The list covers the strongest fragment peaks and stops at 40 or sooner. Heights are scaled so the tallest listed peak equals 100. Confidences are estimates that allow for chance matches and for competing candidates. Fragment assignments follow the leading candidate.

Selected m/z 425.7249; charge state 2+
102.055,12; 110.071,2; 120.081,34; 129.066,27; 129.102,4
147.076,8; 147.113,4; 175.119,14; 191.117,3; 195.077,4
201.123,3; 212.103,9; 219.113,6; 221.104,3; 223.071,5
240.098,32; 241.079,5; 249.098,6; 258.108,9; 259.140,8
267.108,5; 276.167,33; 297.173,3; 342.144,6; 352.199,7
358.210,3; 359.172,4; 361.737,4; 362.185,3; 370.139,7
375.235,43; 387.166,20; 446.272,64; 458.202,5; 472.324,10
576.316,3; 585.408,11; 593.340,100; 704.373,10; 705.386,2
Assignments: 175.119 = y1, 276.167 = y2, 375.235 = y3, 446.272 = y4, 593.340 = y5, 297.173 = y5^2, 258.108 = b2, 259.140 = y2-NH3, 358.210 = y3-NH3, 576.316 = y5-NH3, 704.373 = y6-NH3, 352.199 = y6-H2O^2, 240.098 = b2-H2O, 241.079 = b2-NH3, 387.166 = b3-H2O, 458.202 = b4-H2O, 102.055 = a1, 191.117 = int(FA-CO), 201.123 = int(VT), 219.113 = int(FA), 120.081 = imm. F
Matches:
  EQFAVTR, 99%
Modified residues: none
Formula: C37H59N11O12
Theoretical neutral mass: 849.4345 Da
Precursor mass error: +0.9 ppm
Explained intensity: 77%
Backbone bonds with an ion: 5 of 6
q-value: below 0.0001
Taxon: Akkermansia muciniphila
Residues whose order the peaks leave open: E1-Q2

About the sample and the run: organism=Akkermansia muciniphila ATCC BAA-835. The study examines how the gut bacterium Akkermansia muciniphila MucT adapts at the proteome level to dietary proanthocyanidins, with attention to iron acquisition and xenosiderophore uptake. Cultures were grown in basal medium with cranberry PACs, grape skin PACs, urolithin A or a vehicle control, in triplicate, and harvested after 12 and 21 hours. The sample: strain: MucT (ATCC BAA-835); material: cells; medium: basal medium; treatment: vehicle control; time: 21 h. The digest was prepared with trypsin. MS2 spectra: HCD, acquired on Orbitrap Exploris 480.